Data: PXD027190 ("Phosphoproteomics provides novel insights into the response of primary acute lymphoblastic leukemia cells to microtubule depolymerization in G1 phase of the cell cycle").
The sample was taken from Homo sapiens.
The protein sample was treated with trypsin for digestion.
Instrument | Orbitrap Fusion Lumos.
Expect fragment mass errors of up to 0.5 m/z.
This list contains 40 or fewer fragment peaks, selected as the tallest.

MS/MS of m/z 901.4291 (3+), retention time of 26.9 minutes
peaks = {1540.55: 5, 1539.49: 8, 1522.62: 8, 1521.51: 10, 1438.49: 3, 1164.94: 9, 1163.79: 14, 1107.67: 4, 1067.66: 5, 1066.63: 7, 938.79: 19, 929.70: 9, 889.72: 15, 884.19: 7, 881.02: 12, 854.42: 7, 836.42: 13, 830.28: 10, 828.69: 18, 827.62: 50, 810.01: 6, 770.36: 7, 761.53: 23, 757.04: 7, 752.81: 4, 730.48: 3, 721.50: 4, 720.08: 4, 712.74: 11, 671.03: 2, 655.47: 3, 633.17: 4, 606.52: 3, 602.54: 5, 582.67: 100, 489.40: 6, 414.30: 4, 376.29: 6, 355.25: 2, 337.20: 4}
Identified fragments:
ion	m/z
y1	376.29
y5^2+	414.30
y2	489.40
y9^2+	582.67
y3	602.54
b8-H3PO4^2+	606.52
y10^2+	633.17
b8^2+	655.47
b9-H3PO4^2+	671.03
b9^2+	720.08
b10-H3PO4^2+	721.50
y4	730.48
b10-H2O^2+	761.53
b11-H2O^2+	810.01
y5	827.62
y5 iso1	828.69
b14-H3PO4^2+	889.72
b14-H2O^2+ or b14-NH3^2+	929.70
b14^2+	938.79
y8	1066.63
y8 iso1	1067.66
b17^2+	1107.67
y9	1163.79
y9 iso1	1164.94
b9	1438.49
b10-H2O	1521.51
b10-H2O iso1	1522.62
b10	1539.49
b10 iso1	1540.55
Candidate sequences:
1. [+229.1629]-RESES[+79.9663]ES[+79.9663]DETPPAAPQLIK[+229.1629] (45%)
2. [+229.1629]-RES[+79.9663]ESES[+79.9663]DETPPAAPQLIK[+229.1629] (45%)
3. [+229.1629]-RES[+79.9663]ES[+79.9663]ESDETPPAAPQLIK[+229.1629] (5%)
Measured neutral mass: 2701.265 Da